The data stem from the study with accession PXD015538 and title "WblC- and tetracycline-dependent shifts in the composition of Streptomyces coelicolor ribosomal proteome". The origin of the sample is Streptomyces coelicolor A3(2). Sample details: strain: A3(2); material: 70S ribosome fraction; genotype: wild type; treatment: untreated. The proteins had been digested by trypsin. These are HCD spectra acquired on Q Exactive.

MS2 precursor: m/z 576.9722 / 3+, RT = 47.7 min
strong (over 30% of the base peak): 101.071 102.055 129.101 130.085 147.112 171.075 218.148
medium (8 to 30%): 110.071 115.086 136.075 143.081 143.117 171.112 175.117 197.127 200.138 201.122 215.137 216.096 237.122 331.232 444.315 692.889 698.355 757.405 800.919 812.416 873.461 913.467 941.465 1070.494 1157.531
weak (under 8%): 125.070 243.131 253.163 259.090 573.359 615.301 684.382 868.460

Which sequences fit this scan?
{"[+57.0215]-ASELRELGNEELLAK": "85%"}

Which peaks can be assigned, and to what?
101.071: a1; 129.101: y1-H2O; 218.148: y2; 130.085: y1-NH3; 147.112: y1; 102.055: imm E; 143.117: int(LG-CO); 215.137: int(EL-CO); 331.232: y3; 200.138: y2-H2O; 444.315: y4; 800.919: y14^2+; 692.889: y12^2+; 757.405: y13^2+; 171.112: int(LG); 913.467: b8; 201.122: y2-NH3; 216.096: b2; 873.461: y8; 243.131: int(EL); 573.359: y5; 684.382: y6-H2O; 259.090: int(EE)

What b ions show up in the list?
b2 and b8.

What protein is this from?
Large ribosomal subunit protein uL29 (rpmC, Q9L0D2), residues 7 to 21.

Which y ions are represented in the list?
y1, y2, y3, y4, y5, y8, y12, y13 and y14.

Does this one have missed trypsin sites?
The peptide has 1, after R5.